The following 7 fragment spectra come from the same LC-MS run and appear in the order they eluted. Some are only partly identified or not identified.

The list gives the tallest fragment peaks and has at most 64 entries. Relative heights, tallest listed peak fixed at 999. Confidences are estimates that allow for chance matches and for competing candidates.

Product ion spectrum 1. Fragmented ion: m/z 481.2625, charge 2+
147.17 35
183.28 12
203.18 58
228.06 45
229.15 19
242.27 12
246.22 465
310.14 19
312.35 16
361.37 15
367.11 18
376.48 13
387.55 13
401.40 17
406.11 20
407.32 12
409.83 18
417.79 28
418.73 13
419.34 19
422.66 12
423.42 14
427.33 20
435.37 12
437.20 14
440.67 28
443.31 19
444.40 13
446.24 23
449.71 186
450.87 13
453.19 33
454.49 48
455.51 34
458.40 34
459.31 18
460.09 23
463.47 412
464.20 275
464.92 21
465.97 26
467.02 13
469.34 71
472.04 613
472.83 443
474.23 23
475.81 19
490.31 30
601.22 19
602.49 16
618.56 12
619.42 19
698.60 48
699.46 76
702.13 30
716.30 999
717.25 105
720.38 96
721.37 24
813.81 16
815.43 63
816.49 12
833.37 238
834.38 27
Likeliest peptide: KITEEDVK, high
Annotation: 147.17 (y1); 246.22 (y2); 472.04 (p-H2O++); 490.31 (y4); 699.46 (b6-NH3); 716.30 (b6); 717.25 (b6 isotope); 720.38 (y6); 721.37 (y6 isotope); 833.37 (y7); 834.38 (y7 isotope)

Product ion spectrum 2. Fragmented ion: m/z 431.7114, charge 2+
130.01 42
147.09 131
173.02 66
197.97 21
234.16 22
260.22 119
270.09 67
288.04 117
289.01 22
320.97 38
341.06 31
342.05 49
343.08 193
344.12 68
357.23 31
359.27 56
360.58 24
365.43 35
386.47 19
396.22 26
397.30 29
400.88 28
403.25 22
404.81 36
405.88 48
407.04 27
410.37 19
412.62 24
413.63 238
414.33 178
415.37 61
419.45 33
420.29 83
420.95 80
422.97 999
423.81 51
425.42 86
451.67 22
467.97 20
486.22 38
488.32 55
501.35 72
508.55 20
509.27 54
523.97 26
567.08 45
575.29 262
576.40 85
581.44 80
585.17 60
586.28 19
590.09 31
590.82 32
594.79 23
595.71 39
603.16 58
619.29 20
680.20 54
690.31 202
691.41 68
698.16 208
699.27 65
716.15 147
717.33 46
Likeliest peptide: DGDSEVLK, high
Annotation: 130.01 (y1-NH3); 147.09 (y1); 173.02 (b2); 260.22 (y2); 270.09 (b3-H2O); 288.04 (b3); 359.27 (y3); 422.97 (p-H2O++); 488.32 (y4); 575.29 (y5); 576.40 (y5 isotope); 585.17 (b6-H2O); 586.28 (b6-H2O isotope); 603.16 (b6); 690.31 (y6); 691.41 (y6 isotope); 698.16 (b7-H2O); 699.27 (b7-H2O isotope); 716.15 (b7); 717.33 (b7 isotope)

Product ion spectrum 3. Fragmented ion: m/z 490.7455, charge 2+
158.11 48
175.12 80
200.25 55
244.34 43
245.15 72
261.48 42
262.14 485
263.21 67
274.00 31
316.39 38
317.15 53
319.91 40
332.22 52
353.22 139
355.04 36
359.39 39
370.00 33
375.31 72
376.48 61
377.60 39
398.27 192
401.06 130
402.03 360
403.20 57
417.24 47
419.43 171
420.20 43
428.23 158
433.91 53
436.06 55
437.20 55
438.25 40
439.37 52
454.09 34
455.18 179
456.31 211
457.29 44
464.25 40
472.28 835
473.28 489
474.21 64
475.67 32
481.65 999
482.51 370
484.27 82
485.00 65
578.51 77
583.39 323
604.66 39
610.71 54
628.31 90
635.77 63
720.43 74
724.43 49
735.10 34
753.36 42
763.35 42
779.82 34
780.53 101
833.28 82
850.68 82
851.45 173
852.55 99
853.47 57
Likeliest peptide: no confident match

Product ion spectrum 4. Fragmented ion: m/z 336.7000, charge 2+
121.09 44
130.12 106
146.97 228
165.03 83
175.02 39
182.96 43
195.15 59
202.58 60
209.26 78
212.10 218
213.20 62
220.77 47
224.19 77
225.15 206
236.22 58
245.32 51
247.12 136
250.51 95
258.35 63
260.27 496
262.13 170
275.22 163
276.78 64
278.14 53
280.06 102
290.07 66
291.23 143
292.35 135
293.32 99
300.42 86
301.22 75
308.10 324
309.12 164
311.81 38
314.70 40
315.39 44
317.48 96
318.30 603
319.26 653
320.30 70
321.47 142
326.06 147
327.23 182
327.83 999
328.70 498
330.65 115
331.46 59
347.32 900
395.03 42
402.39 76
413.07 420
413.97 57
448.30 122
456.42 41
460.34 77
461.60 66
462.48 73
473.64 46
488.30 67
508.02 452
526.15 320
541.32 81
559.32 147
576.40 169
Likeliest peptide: none found

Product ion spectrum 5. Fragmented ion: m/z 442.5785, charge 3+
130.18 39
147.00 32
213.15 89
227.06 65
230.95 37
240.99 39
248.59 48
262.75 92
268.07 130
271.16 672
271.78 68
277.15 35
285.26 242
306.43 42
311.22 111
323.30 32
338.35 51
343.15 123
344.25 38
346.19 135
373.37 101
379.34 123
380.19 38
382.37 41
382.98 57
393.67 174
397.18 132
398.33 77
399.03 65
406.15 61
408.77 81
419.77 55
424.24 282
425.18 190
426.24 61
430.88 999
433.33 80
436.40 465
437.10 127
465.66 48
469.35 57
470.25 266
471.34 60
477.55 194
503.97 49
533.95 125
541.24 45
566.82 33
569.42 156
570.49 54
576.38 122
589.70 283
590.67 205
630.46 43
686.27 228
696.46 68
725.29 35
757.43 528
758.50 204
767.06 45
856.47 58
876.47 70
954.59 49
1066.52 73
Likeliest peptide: none found

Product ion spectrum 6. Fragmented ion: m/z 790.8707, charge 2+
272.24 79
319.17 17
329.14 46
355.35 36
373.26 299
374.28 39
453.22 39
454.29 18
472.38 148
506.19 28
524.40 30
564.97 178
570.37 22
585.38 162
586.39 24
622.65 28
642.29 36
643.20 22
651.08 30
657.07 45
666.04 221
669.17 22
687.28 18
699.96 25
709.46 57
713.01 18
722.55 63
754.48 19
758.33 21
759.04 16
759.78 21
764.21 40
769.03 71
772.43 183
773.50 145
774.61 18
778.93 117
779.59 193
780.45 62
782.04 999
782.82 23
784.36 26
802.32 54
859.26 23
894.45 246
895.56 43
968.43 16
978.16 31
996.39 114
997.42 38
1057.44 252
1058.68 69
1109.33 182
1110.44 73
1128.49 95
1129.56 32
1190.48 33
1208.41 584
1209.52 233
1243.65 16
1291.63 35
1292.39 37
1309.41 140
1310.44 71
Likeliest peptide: no reliable match

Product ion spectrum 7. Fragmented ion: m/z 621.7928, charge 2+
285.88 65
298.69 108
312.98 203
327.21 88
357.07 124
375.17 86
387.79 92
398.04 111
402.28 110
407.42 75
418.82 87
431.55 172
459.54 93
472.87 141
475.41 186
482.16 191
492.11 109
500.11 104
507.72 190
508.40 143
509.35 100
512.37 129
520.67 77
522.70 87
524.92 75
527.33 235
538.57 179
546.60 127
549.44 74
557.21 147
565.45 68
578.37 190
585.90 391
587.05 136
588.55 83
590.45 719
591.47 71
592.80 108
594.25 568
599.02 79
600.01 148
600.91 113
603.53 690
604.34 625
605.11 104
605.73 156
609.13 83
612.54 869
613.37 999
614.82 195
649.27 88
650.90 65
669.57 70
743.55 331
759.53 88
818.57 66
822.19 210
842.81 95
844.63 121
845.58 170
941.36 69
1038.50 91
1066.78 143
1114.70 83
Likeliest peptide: unassigned

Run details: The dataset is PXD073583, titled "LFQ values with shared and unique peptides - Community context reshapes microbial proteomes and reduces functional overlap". The sample: medium: YCFA medium. Digestion: trypsin. For these spectra the fragmentation method was CID. MS2 resolution: low (0.5 m/z tolerance).